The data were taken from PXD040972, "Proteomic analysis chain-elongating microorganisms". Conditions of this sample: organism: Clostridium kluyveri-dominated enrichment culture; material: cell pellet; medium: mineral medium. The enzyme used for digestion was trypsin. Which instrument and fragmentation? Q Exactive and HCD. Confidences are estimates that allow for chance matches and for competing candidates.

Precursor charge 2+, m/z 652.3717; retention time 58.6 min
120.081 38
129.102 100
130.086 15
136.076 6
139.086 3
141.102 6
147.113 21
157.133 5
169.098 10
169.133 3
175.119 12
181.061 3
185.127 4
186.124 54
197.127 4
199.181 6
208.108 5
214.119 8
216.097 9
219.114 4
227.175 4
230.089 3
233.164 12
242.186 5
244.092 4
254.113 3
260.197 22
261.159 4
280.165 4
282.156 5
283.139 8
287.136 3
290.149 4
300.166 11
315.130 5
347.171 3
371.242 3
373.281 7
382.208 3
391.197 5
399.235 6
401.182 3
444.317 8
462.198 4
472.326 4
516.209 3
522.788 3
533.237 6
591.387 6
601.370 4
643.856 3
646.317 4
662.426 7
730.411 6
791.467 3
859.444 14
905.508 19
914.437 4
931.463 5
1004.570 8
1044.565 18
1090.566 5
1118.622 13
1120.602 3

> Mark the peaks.
147.113 y1, 260.197 y2, 373.281 y3, 444.317 y4, 591.387 y5, 662.426 y6, 791.467 y7, 905.508 y8, 1004.570 y9, 1118.622 y10, 186.124 b2, 300.166 b3, 399.235 b4, 931.463 b9, 129.102 y1-H2O, 130.086 y1-NH3, 242.186 y2-H2O, 169.098 b2-NH3, 282.156 b3-H2O, 283.139 b3-NH3, 382.208 b4-NH3, 914.437 b9-NH3, 371.242 a4, 643.856 precursor-NH3^2+, 157.133 internal-AI-CO, 185.127 internal-AI, 199.181 internal-IL-CO, 214.119 internal-NV, 216.097 internal-NE-CO, 219.114 internal-AF, 227.175 internal-IL, 244.092 internal-NE, 290.149 internal-AFA, 315.130 internal-NEA, 462.198 internal-NEAF, 120.081 F immonium

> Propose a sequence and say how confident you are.
GKNVNEAFAILK (0.99)

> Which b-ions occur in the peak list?
b2, b3, b4 and b9.

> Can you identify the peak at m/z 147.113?
Identity of m/z 147.113: y1 - the last residue (K), charge 1+.

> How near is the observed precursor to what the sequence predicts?
Compared with the calculated m/z (652.3721), the error amounts to -0.6 ppm.